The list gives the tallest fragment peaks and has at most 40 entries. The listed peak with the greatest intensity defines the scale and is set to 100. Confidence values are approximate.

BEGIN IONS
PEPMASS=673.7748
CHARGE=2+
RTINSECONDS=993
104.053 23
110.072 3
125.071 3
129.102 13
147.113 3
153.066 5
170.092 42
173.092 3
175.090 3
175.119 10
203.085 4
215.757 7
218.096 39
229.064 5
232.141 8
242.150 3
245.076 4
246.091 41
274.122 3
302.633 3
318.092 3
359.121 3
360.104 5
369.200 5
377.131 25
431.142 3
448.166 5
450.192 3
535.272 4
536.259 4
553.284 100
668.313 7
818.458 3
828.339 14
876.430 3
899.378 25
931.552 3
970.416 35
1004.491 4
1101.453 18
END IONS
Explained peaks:
175.119 → y1
232.141 → y2
369.200 → y3
553.284 → y5
668.313 → y6
828.339 → y7
899.378 → y8
450.192 → y8++
970.416 → y9
1101.453 → y10
246.091 → b2
377.131 → b3
448.166 → b4
535.272 → y5-H2O
536.259 → y5-NH3
229.064 → b2-NH3
359.121 → b3-H2O
360.104 → b3-NH3
431.142 → b4-NH3
218.096 → a2
175.090 → internal MA-CO
203.085 → internal MA
274.122 → internal MAA
104.053 → imm(M)
110.072 → imm(H)
Candidates: {"NMMAAC[+57.0215]DPSHGR": 0.99}
Theoretical neutral mass: 1345.5326 Da; Matched intensity: 80%; Bonds covered: 9 of 11; Observed mass: 1345.535 Da; Order not shown by the fragments: N1-M2, P8-S9

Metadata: The sample was taken from Echinococcus multilocularis. Experimental condition: material: metacestode vesicle tissue; method: nanoLC C18, Q Exactive, data-dependent label-free. The protease here was trypsin. Spectra were acquired by HCD fragmentation.